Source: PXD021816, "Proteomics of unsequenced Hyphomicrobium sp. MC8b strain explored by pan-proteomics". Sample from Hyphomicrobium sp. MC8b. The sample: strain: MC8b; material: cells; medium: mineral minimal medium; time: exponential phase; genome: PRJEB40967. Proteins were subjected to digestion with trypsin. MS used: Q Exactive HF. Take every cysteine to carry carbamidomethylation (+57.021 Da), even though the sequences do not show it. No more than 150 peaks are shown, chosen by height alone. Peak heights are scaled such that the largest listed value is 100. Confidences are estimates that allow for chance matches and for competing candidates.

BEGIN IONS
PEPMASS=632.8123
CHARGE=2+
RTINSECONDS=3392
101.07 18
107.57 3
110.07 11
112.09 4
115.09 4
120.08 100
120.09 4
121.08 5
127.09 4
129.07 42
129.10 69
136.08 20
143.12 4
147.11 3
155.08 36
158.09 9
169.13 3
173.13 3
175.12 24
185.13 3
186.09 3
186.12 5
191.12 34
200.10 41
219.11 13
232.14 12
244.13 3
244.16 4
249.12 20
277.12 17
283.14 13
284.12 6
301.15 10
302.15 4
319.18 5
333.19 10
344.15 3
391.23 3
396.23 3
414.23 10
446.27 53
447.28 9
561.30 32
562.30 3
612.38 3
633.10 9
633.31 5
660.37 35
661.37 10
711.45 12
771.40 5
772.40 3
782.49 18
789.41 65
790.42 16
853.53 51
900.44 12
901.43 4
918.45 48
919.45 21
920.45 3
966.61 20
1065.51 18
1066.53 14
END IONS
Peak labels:
101.07  a2
112.09  immonium R-NH3
120.08  immonium F
121.08  immonium F isotope
129.07  b2
158.09  y1-NH3
175.12  y1
191.12  int(AF-CO)
200.10  b3
219.11  int(AF)
232.14  y2
249.12  int(FE-CO)
277.12  int(FE)
319.18  y3
660.37  y6
661.37  y6 isotope
771.40  y7-H2O
772.40  y7-H2O isotope
789.41  y7
790.42  y7 isotope
900.44  y8-H2O
901.43  y8-NH3
918.45  y8
919.45  y8 isotope
920.45  y8 2nd isotope
1065.51  y9
1066.53  y9 isotope
Peptide: GAAFEEIDLSGR
Conf.: near certain, 99%
Next best: none
Elemental formula: C54H85N15O20 | Error: +0.4 ppm | Bonds covered: 8 of 11 | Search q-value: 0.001 | Protein: Glutaredoxin (SAMN04488557_3167, A0A1I7NS22) | Position in protein: 26-37 | Residues whose order the peaks leave open: G1-A2, I7-L9